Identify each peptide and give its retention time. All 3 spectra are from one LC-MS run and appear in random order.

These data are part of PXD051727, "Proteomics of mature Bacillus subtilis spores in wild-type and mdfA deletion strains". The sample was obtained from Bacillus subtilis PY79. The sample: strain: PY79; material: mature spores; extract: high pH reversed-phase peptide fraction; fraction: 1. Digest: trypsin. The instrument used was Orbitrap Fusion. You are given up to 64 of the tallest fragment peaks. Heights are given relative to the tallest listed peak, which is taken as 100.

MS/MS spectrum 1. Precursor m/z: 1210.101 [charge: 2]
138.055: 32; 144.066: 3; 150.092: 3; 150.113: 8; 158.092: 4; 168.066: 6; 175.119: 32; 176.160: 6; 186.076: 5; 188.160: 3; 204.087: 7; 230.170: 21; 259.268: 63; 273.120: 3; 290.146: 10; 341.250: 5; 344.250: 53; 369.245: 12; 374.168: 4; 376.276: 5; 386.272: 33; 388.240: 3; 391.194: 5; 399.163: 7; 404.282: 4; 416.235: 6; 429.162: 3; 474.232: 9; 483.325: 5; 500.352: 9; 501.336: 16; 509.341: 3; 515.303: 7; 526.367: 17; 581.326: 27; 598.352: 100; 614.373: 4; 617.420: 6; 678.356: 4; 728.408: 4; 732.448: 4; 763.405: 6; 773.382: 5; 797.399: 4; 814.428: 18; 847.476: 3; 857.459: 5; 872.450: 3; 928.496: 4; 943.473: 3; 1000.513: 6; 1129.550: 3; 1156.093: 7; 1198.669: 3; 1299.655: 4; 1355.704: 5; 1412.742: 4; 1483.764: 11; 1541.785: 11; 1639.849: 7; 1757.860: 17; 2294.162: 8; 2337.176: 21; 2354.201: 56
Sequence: (tmt)-RPN(deam)TDELGLEQVGIEM(ox)TDR
Chance of being right: 99%
Matched peaks: 175.119 is y1, 290.146 is y2, 391.194 is y3, 386.272 is b1, 483.325 is b2, 598.352 is b3, 814.428 is b5, 943.473 is b6, 1355.704 is b10, 678.356 is b10(2+), 1483.764 is b11, 1639.849 is b13, 158.092 is y1-NH3, 273.120 is y2-NH3, 374.168 is y3-NH3, 474.232 is y4-CH4SO, 773.382 is y7-CH4SO, 872.450 is y8-CH4SO, 1000.513 is y9-CH4SO, 1129.550 is y10-CH4SO, 1299.655 is y12-CH4SO, 1412.742 is y13-CH4SO, 1541.785 is y14-CH4SO, 1757.860 is y16-CH4SO, 581.326 is b3-NH3, 797.399 is b5-NH3, 429.162 is internal PN(deam)TD, 230.170 is cleaved tag
tR = 56.6 min

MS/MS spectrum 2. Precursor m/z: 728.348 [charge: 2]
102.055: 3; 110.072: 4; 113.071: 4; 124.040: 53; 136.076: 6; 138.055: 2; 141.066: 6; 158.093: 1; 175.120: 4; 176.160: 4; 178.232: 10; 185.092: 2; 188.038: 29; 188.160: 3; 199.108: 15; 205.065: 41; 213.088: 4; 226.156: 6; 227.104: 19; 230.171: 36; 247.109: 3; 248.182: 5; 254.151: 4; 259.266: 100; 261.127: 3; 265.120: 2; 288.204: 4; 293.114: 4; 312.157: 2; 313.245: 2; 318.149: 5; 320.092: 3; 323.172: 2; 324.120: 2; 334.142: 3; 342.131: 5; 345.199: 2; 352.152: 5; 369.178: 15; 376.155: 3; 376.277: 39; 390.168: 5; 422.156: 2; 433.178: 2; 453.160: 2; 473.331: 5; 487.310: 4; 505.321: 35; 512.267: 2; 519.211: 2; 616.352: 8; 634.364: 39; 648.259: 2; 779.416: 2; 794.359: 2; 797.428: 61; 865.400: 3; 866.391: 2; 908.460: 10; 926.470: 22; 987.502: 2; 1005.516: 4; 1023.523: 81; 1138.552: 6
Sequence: GM(ox)LDPEYEEK(tmt)
Chance of being right: 99%
Matched peaks: 376.277 is y1, 505.321 is y2, 634.364 is y3, 797.428 is y4, 926.470 is y5, 1023.523 is y6, 512.267 is y6(2+), 1138.552 is y7, 205.065 is b2, 318.149 is b3, 433.178 is b4, 487.310 is y2-H2O, 616.352 is y3-H2O, 779.416 is y4-H2O, 908.460 is y5-H2O, 1005.516 is y6-H2O, 141.066 is b2-CH4SO, 254.151 is b3-CH4SO, 369.178 is b4-CH4SO, 185.092 is internal DP-CO, 199.108 is internal PE-CO, 213.088 is internal DP, 227.104 is internal PE, 261.127 is internal M(ox)L, 265.120 is internal EY-CO, 293.114 is internal EY, 324.120 is internal DPE-H2O, 342.131 is internal DPE, 376.155 is internal M(ox)LD, 390.168 is internal PEY, 422.156 is internal EYE, 519.211 is internal PEYE, 648.259 is internal PEYEE, 102.055 is immonium E, 136.076 is immonium Y, 230.171 is cleaved tag
tR = 32.4 min

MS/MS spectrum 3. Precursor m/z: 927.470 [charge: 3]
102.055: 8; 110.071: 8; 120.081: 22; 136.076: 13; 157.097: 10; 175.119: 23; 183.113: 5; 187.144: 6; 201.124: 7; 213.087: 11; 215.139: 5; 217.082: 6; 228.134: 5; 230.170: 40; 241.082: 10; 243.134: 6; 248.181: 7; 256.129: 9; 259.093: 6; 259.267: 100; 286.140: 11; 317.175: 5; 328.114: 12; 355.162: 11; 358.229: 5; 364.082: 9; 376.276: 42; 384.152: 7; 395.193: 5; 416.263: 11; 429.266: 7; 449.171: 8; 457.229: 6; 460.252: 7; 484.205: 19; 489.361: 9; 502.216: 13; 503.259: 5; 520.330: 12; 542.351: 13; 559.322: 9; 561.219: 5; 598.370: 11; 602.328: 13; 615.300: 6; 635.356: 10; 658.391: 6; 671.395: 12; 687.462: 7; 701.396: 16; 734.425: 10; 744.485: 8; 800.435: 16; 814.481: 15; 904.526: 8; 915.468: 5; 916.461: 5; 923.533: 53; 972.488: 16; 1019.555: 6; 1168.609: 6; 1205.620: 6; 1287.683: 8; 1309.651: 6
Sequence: (tmt)-QAIEEN(deam)GLTFGGENADFVVVGIDR
Chance of being right: 98%
Matched peaks: 175.119 is y1, 460.252 is y4, 559.322 is y5, 658.391 is y6, 904.526 is y8, 1019.555 is y9, 358.229 is b1, 429.266 is b2, 542.351 is b3, 671.395 is b4, 800.435 is b5, 915.468 is b6, 972.488 is b7, 1168.609 is b9-H2O, 286.140 is internal N(deam)GL, 102.055 is immonium E, 120.081 is immonium F, 230.170 is cleaved tag
tR = 90.8 min